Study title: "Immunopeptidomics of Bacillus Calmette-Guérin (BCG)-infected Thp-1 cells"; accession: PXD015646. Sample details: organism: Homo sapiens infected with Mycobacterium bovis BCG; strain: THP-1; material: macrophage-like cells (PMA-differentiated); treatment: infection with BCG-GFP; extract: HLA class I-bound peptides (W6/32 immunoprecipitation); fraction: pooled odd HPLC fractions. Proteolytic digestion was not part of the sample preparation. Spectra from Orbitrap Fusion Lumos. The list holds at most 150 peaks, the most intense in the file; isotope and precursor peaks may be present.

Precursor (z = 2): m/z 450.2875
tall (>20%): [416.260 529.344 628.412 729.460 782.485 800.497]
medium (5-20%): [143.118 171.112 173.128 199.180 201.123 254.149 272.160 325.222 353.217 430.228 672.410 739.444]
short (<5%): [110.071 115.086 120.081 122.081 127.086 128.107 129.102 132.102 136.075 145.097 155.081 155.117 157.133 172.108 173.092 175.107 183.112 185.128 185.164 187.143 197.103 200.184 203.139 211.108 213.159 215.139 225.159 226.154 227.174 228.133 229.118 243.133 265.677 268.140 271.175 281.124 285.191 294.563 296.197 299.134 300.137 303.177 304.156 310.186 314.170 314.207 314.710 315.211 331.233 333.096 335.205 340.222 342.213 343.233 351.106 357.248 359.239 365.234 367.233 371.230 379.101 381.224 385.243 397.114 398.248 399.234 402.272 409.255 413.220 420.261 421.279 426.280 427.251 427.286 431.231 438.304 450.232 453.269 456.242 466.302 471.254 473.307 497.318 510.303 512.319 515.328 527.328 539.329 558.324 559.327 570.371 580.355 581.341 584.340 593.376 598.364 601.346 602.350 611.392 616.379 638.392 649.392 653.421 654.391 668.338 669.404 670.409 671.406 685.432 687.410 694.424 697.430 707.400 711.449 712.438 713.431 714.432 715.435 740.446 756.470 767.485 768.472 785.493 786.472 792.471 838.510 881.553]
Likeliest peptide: VATVLGRAL
ID confidence: 0.99
Precursor mass error: +0.5 ppm
Intensity explained: 78%
Bond coverage: 8 of 8
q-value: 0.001
Order taken from the database: none
Peak annotations:
ion	m/z
y1 +L	132.10
y2 +A	203.14
y3 +R	359.24
y4 +G	416.26
y5 +L	529.34
y6 +V	628.41
y7 +T	729.46
y7++	365.23
y8 +A	800.50
b2 +VA	171.11
b3 +T	272.16
b4 +V	371.23
b7 +LGR	697.43
b8 +A	768.47
y2-H2O	185.13
y3-NH3	342.21
y4-H2O	398.25
y4-NH3	399.23
y5-NH3	512.32
y6-NH3	611.39
y7-H2O	711.45
y7-NH3	712.44
y8-H2O	782.49
b3-H2O	254.15
b4-H2O	353.22
b5-H2O	466.30
a2	143.12
a4	343.23
int(AT-CO)	145.10
int(AT-H2O)	155.08
int(AT)	173.09
int(TV-CO)	173.13
int(TV-H2O)	183.11
int(VL-CO)	185.16
int(TV)	201.12
int(VL)	213.16
int(TVL-H2O)	296.20
int(TVL)	314.21
int(ATVL)	385.24
int(VLGR)	426.28
int(TVL) iso1	315.21
int(VLGR) iso1	427.29